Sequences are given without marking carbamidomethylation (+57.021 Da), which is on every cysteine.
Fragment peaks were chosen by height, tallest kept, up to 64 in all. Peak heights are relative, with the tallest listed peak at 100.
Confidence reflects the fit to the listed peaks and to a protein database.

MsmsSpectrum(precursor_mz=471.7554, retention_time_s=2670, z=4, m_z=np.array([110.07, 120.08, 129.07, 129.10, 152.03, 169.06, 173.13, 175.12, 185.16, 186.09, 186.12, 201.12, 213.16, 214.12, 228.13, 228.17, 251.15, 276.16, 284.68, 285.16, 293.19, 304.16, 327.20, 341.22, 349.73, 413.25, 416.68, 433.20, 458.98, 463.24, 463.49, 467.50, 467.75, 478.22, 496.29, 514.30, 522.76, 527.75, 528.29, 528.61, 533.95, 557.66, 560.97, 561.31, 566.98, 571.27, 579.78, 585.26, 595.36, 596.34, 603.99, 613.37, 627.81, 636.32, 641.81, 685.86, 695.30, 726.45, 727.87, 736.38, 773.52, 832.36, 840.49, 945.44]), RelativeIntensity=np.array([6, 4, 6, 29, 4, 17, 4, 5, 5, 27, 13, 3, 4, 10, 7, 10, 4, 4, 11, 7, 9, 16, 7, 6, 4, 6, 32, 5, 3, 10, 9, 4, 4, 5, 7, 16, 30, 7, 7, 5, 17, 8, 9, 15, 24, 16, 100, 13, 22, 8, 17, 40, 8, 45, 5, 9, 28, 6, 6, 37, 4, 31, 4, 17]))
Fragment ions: y_1 at 175.12, y_2 at 304.16, y_3 at 433.20, y_5 at 695.30, y_6 at 832.36, y_6 2+ at 416.68, y_7 at 945.44, y_8 2+ at 522.76, y_9 2+ at 579.78, y_10 2+ at 636.32, y_11 2+ at 685.86, y_12 2+ at 736.38, y_13 3+ at 533.95, y_14 3+ at 566.98, b_2 at 186.09, b_3 at 285.16, b_4 at 413.25, b_5 at 514.30, b_6 at 613.37, b_7 at 726.45, b_8 at 840.49, b_11 2+ at 595.36, y_9-NH3 2+ at 571.27, y_10-NH3 2+ at 627.81, y_12-NH3 2+ at 727.87, b_2-NH3 at 169.06, b_5-H2O at 496.29, b_6-NH3 at 596.34, p-NH3 4+ at 467.50, TV-CO internal at 173.13, VL-CO internal at 185.16, NV-CO internal at 186.12, TV internal at 201.12, VL internal at 213.16, NV internal at 214.12, QV internal at 228.13, VK internal at 228.17, LH internal at 251.15, VLN internal at 327.20, Imm-H at 110.07, Imm-F at 120.08, p-NH3 4+ iso1 at 467.75
Assignment: GQVKTVLNVLHDFEER - 99%
Modifications: none
Error: +1.3 ppm
Backbone bonds with an ion: 13 of 15

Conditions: Sample details: run type: standard. Fragmentation | HCD. Source: synthetic peptides.